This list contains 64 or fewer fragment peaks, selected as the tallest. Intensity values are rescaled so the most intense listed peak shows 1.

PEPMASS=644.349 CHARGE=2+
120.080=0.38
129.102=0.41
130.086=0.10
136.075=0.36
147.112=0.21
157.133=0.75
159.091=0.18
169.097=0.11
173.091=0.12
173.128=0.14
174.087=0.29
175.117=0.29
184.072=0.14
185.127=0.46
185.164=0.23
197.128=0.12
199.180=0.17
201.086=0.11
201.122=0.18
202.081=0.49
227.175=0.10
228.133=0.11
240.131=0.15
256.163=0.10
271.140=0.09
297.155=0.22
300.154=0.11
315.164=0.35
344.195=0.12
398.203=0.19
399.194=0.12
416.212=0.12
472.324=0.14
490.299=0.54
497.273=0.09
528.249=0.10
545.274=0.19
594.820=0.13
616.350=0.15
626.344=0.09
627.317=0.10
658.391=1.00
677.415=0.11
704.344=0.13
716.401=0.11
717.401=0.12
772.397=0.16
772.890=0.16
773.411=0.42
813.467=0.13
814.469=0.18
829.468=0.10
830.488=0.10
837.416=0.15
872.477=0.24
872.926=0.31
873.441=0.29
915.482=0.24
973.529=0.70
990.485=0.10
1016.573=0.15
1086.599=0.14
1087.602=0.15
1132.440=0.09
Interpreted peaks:
| m/z | ion |
|---|---|
| 658.391 | y6+ |
| 973.529 | y9+ |
| 490.299 | y4+ |
| 202.081 | b2+ |
| 773.411 | y7+ |
| 129.102 | y1-H2O+ |
| 120.080 | immonium F |
| 315.164 | b3+ |
| 174.087 | a2+ |
| 872.477 | y8+ |
| 297.155 | b3-H2O+ |
| 147.112 | y1+ |
| 398.203 | b4-H2O+ |
| 201.122 | int SI |
| 184.072 | b2-H2O+ |
| 173.128 | int SI-CO |
| 344.195 | int PFV |
| 416.212 | b4+ |
| 169.097 | int PA |
| 130.086 | y1-NH3+ |
| 497.273 | b5-H2O+ |
Best candidate: NSITVDPAPFVK
Conf.: 0.99
Calculated mass: 1286.6871 Da; Explained intensity: 47%

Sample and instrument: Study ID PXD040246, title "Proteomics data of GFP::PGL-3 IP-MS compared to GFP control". Sample species: Caenorhabditis elegans. Recorded for this sample: material: embryos; treatment: heat stress (26 °C); extract: GFP-Trap immunoprecipitation. The digesting enzyme was trypsin. Spectra were recorded on Orbitrap Exploris 480 using HCD fragmentation.